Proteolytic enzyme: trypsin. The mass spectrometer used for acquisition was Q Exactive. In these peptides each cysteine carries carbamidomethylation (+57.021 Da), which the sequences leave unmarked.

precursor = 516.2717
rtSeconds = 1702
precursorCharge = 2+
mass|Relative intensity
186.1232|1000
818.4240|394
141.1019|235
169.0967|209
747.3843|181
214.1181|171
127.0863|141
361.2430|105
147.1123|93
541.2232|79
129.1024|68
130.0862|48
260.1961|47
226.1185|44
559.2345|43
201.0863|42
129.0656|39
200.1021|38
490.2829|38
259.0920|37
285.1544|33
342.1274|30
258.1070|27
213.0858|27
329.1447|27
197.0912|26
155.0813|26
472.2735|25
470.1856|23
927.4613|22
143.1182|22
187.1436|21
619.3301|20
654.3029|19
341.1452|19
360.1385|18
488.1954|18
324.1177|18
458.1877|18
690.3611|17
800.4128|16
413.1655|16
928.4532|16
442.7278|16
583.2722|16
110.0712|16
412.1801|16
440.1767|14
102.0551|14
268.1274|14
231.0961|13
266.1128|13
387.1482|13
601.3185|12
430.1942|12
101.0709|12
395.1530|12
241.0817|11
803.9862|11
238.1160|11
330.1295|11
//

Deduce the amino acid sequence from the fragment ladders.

The neutral mass is 1030.529 Da for the 2+ precursor at m/z 516.2717.

y series, read from the C-terminus, starting from water plus a proton (19.018):
y1 147.1123: +128.0945 = K
y2 260.1961: +113.0838 = L/I
y3 361.2430: +101.0469 = T
y4 490.2829: +129.0399 = E
y5 619.3301: +129.0472 = E
y6 690.3611: +71.0310 = A
y7 747.3843: +57.0232 = G
y8 818.4240: +71.0397 = A
MH+ - last y ion: 213.11 = possibly G + R, or N + V (order not shown)

b ladder, read from the N-terminal end, beginning with a proton (1.007):
b2 214.1181: +213.1108 = possibly G + R, or N + V (order not shown)
b3 285.1544: +71.0363 = A

Sequence with mass gaps: <213.1108>AGAEETLK. L stands for leucine or isoleucine, which have the same mass.

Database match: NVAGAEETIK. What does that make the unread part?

The gap of 213.1108 is NV, calculated 213.111.
Calculated mass 1030.529 Da; observed 1030.529 Da.

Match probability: 99%
Fragment annotation: 101.0709 (internal AG-CO), 102.0551 (imm. E), 129.0656 (internal AG), 129.1024 (y1-H2O), 130.0862 (y1-NH3), 147.1123 (y1), 186.1232 (a2), 197.0912 (b2-NH3), 200.1021 (internal AGA), 201.0863 (internal AE), 213.0858 (internal ET-H2O), 214.1181 (b2), 231.0961 (internal ET), 241.0817 (internal EE-H2O), 258.1070 (internal GAE), 259.0920 (internal EE), 260.1961 (y2), 268.1274 (b3-NH3), 285.1544 (b3), 329.1447 (internal AGAE), 330.1295 (internal AEE), 342.1274 (internal EET-H2O), 360.1385 (internal EET), 361.2430 (y3), 387.1482 (internal GAEE), 472.2735 (y4-H2O), 490.2829 (y4), 601.3185 (y5-H2O), 619.3301 (y5), 690.3611 (y6), 747.3843 (y7), 800.4128 (y8-H2O), 818.4240 (y8)